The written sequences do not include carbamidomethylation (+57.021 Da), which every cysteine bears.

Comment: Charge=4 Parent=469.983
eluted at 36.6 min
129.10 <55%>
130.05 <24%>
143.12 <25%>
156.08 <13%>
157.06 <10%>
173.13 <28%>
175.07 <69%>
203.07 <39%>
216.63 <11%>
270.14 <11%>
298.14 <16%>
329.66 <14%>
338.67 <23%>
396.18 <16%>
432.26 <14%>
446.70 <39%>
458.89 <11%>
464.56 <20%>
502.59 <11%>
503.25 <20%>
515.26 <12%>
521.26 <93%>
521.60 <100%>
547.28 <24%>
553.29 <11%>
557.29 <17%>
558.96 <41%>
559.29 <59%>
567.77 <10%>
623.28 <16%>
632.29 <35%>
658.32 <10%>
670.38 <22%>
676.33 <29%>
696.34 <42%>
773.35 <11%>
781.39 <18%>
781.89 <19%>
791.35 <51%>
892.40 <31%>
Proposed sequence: DSLGLKEELTDEDREK
Confidence in the match: very high, 99%
Other possibilities: -
Theoretical neutral mass: 1875.9062 Da | Cleavages seen: 11 of 15 | Protein: Centrosomal protein kizuna (KIZ, Q2M2Z5)
Identified fragments: 432.26 y3, 216.63 y3^2+, 547.28 y4, 676.33 y5, 338.67 y5^2+, 791.35 y6, 396.18 y6^2+, 892.40 y7, 446.70 y7^2+, 298.14 y7^3+, 503.25 y8^2+, 567.77 y9^2+, 632.29 y10^2+, 696.34 y11^2+, 464.56 y11^3+, 781.39 y13^2+, 521.26 y13^3+, 558.96 y14^3+, 203.07 b2, 129.10 y1-18, 658.32 y5-18, 329.66 y5-18^2+, 773.35 y6-18, 623.28 y10-18^2+, 175.07 a2, 521.60 y13^3+ iso1, 559.29 y14^3+ iso1, 781.89 y13^2+ iso1

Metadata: The sample was prepared from Homo sapiens. Digested with trypsin. The experiment used HCD for fragmentation.